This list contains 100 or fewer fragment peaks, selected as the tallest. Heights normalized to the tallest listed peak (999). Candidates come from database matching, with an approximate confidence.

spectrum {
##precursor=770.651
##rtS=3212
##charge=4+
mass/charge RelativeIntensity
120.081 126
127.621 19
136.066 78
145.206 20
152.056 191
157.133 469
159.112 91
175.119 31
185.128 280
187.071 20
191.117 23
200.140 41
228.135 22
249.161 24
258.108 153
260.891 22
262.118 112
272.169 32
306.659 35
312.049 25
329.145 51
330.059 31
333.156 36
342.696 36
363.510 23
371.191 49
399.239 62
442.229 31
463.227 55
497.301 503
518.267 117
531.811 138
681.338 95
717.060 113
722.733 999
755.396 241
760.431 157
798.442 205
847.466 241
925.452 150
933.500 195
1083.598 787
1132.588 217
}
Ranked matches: {"LALAAGPALRPDM[Oxidation]SYAERLAAERQHAER": 0.60}
Measured neutral mass: 3078.575 Da
Annotation: y1 (175.119); y7 (925.452); y7++ (463.227); b2 (185.128); b6 (497.301); a2 (157.133)

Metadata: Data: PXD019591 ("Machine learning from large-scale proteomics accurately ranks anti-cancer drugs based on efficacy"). Material from Homo sapiens was analysed. Recorded for this sample: material: cancer cell line. Proteins were proteolysed with trypsin. Spectra from Q Exactive Plus.